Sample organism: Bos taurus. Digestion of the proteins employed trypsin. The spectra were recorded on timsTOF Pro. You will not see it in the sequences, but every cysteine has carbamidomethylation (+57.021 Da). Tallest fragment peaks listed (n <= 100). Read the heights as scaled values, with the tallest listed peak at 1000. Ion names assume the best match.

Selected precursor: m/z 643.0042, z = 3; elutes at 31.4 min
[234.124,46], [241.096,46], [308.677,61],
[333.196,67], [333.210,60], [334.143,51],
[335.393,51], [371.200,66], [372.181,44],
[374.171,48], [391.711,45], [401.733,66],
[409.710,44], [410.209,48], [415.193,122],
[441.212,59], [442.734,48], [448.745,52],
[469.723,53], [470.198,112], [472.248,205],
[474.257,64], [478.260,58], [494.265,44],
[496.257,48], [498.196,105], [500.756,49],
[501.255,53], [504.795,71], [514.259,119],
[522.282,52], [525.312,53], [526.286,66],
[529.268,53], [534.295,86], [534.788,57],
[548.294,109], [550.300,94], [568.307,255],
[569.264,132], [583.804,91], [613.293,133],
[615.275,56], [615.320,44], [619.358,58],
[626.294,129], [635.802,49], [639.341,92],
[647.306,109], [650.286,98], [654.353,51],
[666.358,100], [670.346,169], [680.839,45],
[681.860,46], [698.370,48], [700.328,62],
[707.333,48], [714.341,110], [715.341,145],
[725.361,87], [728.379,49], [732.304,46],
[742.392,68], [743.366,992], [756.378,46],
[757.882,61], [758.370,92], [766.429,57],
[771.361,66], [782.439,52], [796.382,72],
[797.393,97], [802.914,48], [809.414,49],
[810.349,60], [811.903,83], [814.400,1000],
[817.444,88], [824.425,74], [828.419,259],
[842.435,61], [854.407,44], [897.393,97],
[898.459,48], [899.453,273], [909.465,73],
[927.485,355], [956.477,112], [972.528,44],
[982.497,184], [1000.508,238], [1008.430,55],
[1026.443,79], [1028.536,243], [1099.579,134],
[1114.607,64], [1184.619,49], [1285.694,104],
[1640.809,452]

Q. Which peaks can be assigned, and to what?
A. 371.200 (y3 +SHK) | 472.248 (y4 +T) | 743.366 (y7 +VGD) | 372.181 (y7^2) | 814.400 (y8 +A) | 927.485 (y9 +L) | 1028.536 (y10 +T) | 1099.579 (y11 +A) | 550.300 (y11^2) | 1640.809 (y16) | 568.307 (b6) | 828.419 (b8 +PY) | 899.453 (b9 +A) | 1000.508 (b10 +T) | 500.756 (b10^2) | 1184.619 (b12 +LA) | 728.379 (b15^2 +VGD) | 569.264 (y5-18) | 626.294 (y6-18) | 725.361 (y7-18) | 796.382 (y8-18) | 797.393 (y8-17) | 909.465 (y9-18) | 715.341 (y14-17^2) | 811.903 (y16-18^2) | 982.497 (b10-18) | 548.294 (b11-18^2) | 583.804 (b12-18^2) | 613.293 (internal PPSPYA) | 501.255 (b10^2 13C)

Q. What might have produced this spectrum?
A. GTKPPSPYATLAVGDTSHK (prob. 0.99)